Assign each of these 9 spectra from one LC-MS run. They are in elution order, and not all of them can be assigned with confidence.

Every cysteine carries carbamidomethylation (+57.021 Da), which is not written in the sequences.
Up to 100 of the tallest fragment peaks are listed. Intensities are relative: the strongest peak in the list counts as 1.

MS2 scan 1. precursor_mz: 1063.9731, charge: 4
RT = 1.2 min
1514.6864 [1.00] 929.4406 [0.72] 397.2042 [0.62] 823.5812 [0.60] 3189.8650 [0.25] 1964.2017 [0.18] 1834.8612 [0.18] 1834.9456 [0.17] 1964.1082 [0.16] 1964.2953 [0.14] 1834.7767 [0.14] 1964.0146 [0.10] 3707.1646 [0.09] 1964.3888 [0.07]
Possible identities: unassigned

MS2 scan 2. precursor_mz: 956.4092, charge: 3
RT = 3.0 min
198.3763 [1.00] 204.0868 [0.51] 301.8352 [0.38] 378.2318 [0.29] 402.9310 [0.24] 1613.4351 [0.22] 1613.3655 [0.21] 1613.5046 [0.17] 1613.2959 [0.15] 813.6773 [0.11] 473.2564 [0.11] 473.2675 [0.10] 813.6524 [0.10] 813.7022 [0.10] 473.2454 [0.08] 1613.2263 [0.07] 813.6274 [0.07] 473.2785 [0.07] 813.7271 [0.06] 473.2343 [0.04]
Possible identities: no reliable match

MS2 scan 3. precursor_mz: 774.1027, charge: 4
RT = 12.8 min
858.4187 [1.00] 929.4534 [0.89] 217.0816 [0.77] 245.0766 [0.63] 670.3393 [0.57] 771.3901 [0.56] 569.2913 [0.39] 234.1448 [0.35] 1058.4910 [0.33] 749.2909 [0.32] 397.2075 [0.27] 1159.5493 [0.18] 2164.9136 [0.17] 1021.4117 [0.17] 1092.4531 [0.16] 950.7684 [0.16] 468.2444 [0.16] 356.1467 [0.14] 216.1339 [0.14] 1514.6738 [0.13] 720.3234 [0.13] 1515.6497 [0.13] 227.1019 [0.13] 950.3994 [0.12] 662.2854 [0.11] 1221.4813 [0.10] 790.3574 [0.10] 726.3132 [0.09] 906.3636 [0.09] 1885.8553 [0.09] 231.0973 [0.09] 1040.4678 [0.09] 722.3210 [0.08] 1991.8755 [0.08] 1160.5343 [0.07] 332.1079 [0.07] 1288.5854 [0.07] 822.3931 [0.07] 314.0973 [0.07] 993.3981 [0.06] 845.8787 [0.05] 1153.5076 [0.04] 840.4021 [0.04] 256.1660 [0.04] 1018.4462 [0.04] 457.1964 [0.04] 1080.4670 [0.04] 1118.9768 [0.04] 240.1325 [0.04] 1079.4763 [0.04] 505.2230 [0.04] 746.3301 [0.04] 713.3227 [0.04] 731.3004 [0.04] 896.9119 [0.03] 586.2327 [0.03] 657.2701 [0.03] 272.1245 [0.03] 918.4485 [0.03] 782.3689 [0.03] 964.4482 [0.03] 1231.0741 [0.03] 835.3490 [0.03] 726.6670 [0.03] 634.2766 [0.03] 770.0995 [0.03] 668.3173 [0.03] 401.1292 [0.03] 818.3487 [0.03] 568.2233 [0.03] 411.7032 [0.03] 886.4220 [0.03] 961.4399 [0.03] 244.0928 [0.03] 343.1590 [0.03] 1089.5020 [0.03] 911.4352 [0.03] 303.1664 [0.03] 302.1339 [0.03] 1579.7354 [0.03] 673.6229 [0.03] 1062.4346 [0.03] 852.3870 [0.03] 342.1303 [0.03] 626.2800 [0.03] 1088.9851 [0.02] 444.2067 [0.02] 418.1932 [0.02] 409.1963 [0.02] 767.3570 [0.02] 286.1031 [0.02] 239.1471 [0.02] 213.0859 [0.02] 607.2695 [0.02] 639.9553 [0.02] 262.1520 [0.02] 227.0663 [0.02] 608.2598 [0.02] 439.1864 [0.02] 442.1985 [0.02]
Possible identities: no peptide assigned
Seems to contain ions of: LAAAEAADDSQQDSR (2+, m/z 774.35): 256.1660 -> b_3, 262.1520 -> y_2, 720.3234 -> y_6, 835.3490 -> y_7, 1021.4117 -> y_9, 1092.4531 -> y_10

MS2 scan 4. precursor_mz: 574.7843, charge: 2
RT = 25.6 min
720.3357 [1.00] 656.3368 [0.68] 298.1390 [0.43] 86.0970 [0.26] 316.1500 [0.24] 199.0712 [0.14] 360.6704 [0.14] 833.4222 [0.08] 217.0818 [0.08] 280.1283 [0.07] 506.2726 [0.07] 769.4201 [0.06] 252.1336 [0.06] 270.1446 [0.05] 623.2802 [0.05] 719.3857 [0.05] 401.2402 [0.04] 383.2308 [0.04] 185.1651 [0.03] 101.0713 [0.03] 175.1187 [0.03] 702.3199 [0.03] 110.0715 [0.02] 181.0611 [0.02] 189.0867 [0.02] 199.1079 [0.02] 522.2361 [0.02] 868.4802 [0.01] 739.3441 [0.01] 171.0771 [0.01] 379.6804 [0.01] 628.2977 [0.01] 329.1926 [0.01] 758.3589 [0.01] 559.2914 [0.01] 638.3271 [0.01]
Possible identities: no reliable match

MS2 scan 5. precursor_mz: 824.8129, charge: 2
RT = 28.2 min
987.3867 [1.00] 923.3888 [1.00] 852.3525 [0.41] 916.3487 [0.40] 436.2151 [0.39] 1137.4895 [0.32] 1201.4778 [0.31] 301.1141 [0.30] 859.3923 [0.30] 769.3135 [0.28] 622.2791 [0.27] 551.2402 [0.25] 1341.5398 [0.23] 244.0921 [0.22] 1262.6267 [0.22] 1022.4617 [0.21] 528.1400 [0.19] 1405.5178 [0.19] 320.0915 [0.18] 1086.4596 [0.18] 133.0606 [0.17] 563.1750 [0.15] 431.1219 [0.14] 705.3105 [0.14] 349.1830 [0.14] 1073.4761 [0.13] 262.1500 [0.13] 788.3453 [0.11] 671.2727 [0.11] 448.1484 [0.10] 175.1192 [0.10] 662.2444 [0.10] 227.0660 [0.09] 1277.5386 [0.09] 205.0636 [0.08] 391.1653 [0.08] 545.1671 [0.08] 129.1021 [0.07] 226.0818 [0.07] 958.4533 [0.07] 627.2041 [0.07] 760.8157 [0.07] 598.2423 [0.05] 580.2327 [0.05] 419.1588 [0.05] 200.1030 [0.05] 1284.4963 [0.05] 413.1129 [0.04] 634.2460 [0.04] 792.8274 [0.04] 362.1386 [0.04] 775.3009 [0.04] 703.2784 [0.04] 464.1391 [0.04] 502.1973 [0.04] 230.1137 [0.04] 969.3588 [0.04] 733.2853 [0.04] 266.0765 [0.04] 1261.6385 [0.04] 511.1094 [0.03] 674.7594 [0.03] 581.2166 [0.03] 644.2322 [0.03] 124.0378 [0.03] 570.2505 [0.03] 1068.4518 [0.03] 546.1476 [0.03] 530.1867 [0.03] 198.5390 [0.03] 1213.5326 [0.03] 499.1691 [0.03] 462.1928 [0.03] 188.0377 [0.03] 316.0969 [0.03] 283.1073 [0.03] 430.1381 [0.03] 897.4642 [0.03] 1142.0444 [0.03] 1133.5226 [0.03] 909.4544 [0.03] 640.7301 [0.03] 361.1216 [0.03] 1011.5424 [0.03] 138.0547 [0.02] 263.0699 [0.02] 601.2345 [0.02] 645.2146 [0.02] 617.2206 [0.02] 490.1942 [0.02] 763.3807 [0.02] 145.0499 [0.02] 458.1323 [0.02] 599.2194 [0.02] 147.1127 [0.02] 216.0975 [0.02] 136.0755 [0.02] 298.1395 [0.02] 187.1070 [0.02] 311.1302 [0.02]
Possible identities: unidentified

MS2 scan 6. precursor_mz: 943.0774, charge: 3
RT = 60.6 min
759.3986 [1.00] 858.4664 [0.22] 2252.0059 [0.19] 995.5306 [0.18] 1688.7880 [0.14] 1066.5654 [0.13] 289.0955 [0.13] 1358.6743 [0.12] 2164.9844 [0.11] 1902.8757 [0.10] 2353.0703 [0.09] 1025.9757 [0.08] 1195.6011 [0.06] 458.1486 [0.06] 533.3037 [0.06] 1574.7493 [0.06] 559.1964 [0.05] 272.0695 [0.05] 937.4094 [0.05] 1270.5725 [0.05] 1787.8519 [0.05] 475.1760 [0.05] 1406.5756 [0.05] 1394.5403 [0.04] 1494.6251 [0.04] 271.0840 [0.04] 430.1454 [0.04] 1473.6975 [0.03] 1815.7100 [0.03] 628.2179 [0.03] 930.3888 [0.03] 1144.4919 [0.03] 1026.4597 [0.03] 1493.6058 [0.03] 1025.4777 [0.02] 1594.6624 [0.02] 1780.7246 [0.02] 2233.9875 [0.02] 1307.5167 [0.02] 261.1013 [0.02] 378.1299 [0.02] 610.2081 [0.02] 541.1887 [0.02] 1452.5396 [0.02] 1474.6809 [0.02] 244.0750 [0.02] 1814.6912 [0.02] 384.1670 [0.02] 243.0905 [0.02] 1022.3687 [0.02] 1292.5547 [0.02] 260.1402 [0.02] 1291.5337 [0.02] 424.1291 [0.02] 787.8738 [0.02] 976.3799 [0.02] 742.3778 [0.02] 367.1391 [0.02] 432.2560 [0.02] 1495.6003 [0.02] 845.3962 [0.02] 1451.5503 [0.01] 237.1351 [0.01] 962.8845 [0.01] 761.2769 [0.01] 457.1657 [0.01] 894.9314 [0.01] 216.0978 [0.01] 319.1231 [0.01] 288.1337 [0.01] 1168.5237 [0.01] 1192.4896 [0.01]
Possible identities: no confident match

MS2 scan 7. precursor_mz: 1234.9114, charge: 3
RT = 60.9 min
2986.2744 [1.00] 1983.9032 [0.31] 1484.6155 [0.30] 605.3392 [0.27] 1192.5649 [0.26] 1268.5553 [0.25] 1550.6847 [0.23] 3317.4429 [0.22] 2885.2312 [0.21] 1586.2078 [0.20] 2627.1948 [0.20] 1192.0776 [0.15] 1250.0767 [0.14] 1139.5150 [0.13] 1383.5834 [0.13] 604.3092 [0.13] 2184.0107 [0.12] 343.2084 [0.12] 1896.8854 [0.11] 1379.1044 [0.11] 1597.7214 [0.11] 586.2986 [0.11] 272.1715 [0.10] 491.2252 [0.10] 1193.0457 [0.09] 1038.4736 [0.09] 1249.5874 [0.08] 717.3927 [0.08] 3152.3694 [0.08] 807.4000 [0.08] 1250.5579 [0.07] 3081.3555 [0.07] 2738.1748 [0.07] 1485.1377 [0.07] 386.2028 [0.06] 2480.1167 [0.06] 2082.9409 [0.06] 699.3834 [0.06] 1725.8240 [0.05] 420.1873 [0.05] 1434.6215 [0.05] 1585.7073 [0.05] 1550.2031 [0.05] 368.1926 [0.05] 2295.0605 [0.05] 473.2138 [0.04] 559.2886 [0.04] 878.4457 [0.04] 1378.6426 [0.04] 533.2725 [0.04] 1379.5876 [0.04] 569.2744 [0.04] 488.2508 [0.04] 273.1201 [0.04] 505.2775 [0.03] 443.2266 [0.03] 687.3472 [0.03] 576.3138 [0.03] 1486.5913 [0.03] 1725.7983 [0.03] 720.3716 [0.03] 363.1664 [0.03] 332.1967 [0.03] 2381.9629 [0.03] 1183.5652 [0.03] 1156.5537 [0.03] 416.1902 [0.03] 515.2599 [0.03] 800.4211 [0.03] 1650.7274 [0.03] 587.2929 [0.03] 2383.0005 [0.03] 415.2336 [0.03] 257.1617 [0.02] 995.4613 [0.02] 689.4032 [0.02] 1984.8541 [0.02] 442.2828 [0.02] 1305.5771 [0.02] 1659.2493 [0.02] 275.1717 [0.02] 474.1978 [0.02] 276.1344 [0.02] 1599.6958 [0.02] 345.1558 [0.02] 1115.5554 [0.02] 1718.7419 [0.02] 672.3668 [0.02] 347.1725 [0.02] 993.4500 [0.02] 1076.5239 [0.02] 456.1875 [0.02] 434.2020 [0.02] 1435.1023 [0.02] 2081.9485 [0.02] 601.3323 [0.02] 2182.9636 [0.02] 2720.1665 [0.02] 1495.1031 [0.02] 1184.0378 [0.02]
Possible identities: none found

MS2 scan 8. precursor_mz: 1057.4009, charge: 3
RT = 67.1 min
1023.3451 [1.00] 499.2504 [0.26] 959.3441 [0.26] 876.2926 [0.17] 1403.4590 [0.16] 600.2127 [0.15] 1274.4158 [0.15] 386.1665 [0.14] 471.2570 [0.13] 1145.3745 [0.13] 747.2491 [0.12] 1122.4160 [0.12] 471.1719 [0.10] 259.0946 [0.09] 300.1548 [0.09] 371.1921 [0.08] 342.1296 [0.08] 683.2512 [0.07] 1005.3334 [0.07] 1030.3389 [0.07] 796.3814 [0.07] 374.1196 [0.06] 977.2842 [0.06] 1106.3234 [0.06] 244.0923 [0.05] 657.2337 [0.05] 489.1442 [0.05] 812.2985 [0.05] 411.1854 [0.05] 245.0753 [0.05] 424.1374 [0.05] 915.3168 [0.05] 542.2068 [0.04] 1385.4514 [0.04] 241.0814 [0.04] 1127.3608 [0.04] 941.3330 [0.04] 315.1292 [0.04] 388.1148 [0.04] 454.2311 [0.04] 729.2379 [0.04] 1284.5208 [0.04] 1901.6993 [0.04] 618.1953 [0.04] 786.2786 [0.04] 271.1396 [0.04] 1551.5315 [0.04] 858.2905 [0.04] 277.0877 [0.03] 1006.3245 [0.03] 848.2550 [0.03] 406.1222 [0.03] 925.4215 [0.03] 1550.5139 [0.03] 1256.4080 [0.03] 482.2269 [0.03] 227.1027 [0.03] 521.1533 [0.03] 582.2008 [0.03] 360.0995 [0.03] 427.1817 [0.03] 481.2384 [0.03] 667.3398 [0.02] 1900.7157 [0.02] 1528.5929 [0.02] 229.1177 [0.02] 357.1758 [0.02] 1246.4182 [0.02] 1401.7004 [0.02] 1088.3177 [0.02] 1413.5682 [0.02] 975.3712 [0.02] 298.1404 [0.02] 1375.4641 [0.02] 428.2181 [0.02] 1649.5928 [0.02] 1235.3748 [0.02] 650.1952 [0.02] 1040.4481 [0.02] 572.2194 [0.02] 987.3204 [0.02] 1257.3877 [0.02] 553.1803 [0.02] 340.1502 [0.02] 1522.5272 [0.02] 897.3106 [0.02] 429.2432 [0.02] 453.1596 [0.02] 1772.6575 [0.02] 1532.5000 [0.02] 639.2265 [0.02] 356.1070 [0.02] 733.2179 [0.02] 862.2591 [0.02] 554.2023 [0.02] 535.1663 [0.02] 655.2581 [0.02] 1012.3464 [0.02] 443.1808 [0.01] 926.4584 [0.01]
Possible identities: unidentified

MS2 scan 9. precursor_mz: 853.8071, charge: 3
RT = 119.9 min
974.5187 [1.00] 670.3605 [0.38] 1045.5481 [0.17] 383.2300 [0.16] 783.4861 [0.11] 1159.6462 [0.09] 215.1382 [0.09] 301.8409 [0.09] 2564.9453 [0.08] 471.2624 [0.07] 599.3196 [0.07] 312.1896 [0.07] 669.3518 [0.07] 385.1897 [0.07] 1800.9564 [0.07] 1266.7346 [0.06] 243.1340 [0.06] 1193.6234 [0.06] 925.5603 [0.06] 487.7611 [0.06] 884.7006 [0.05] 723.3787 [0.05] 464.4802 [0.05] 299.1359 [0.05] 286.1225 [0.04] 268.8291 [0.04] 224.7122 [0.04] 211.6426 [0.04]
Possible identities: unassigned

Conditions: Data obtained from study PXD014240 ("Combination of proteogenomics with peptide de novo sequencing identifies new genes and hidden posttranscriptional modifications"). The sample analysed here came from Sordaria macrospora. Digestion protease: trypsin.